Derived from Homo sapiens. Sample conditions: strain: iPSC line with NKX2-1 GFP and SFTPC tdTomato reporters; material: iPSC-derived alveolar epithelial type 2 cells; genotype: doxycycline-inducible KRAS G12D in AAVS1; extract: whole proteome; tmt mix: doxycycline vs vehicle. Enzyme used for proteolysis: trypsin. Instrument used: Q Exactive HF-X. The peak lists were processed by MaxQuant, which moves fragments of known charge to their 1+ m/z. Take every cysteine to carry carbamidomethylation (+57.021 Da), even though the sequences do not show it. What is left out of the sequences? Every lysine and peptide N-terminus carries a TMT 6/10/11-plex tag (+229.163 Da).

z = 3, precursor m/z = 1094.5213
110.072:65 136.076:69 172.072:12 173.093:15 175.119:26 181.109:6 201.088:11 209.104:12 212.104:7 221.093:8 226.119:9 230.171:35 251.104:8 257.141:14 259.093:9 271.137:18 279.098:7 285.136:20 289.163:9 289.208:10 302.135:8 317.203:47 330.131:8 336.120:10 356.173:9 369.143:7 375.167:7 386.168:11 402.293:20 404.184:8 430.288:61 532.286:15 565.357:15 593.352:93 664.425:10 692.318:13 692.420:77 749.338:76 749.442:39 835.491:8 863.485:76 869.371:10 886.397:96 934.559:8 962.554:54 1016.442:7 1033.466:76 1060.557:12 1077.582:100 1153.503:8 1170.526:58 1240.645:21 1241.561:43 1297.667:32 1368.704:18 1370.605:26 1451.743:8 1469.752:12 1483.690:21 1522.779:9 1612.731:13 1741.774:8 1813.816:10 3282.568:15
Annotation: 175.119 -> y1, 289.163 -> y2, 532.286 -> y5, 692.318 -> y6, 749.338 -> y7, 886.397 -> y8, 1033.466 -> y9, 1170.526 -> y10, 1241.561 -> y11, 1370.605 -> y12, 1483.690 -> y13, 1612.731 -> y14, 1741.774 -> y15, 317.203 -> b1, 430.288 -> b2, 593.352 -> b3, 692.420 -> b4, 749.442 -> b5, 863.485 -> b6, 962.554 -> b7, 1077.582 -> b8, 1240.645 -> b9, 1297.667 -> b10, 1368.704 -> b11, 1469.752 -> b12, 869.371 -> y8-17, 1016.442 -> y9-17, 1153.503 -> y10-17, 1060.557 -> b8-17, 1451.743 -> b12-18, 1522.779 -> b13-18, 289.208 -> a1, 402.293 -> a2, 565.357 -> a3, 664.425 -> a4, 835.491 -> a6, 934.559 -> a7, 172.072 -> int GN, 173.093 -> int AT, 181.109 -> int AH-28, 201.088 -> int AE, 209.104 -> int AH, 221.093 -> int YG, 251.104 -> int DY-28, 257.141 -> int HF-28, 259.093 -> int EE, 279.098 -> int DY, 285.136 -> int HF, 302.135 -> int TAE, 330.131 -> int AEE, 336.120 -> int DYG, 356.173 -> int AHF, 386.168 -> int GNVD, 110.072 -> imm(H), 136.076 -> imm(Y), 230.171 -> cleaved tag
Assignment: SIYVGNVDYGATAEELEAHFHGCGSVNR, 99%
Mods: only the fixed ones
Calculated mass: 3280.5410 Da
Explained intensity: 95%
Bond coverage: 25 of 27
Precursor neutral mass: 3280.542 Da
Order not fixed by the main ion series: G24-V26